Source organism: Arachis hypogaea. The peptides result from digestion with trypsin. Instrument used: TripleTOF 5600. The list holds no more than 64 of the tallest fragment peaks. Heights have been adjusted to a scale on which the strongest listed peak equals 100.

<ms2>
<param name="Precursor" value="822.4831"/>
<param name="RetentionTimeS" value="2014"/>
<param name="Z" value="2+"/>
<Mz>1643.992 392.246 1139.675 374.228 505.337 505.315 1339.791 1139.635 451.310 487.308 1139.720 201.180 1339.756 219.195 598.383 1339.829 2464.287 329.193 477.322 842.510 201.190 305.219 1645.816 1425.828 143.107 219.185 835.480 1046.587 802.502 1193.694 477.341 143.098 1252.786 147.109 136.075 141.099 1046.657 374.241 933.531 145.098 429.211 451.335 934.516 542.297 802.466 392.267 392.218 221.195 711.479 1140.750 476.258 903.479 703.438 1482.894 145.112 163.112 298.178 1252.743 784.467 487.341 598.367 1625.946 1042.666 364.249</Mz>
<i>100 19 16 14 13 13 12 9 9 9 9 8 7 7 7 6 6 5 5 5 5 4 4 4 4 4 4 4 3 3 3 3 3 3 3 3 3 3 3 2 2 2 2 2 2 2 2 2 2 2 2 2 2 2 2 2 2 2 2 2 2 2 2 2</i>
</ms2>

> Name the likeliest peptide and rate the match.
[+304.2054]-SIPTVMIFK[+304.2054] [0.99]

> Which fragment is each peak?
298.178 is int PTV | 305.219 is intact tag | 364.249 is a1 | 392.246 is b1 | 429.211 is int PTVM | 451.310 is y1 | 477.341 is a2 | 487.308 is b2-18 | 505.337 is b2 | 542.297 is int PTVMI | 598.383 is y2 | 703.438 is b4 | 711.479 is y3 | 784.467 is b5-18 | 802.502 is b5 | 842.510 is y4 | 933.531 is b6 | 1042.666 is y6 | 1046.657 is b7 | 1139.675 is y7 | 1193.694 is b8 | 1252.743 is y8 | 1643.992 is prec